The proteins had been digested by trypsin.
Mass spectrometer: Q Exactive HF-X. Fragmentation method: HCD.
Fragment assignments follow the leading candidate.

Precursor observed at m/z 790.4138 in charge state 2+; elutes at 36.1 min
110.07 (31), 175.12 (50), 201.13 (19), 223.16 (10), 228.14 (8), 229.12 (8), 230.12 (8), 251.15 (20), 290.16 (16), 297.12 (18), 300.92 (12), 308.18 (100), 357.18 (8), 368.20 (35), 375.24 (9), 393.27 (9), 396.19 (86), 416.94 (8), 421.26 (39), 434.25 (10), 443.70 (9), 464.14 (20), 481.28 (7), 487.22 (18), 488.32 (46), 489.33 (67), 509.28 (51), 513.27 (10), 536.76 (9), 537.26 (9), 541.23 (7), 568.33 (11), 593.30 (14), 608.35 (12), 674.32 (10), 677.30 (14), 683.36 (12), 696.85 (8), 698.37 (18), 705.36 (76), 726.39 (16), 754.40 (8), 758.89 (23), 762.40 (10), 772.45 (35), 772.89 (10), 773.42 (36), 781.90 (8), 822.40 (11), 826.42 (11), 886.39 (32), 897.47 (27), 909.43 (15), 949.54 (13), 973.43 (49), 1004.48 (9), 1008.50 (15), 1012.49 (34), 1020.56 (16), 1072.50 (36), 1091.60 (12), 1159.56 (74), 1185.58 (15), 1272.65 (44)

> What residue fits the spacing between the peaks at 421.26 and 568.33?
Observed 147.07, residue mass 147.07, matched to phenylalanine (F).

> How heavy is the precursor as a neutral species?
It comes to 1578.813 Da, via (m/z − 1.00728) × 2.

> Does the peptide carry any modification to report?
No, there is none to report.

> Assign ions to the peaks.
{"y1 +R": 175.12, "y3 +VT": 375.24, "y6 +GHE": 698.37, "y7 +Q": 826.42, "y8 +A": 897.47, "y9 +D": 1012.49, "y10 +F": 1159.56, "y11 +L": 1272.65, "y12^2+ +H": 705.36, "b3 +AVH": 308.18, "b4 +L": 421.26, "b5 +F": 568.33, "b6 +D": 683.36, "b7 +A": 754.40, "y12-17^2+": 696.85, "b3-18": 290.16, "a4": 393.27, "precursor-17^2+": 781.90, "H immonium": 110.07}

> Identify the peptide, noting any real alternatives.
AVHLFDAQGHEVTR
Match probability: 99%

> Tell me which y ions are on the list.
y1, y3, y6, y7, y8, y9, y10, y11 and y12.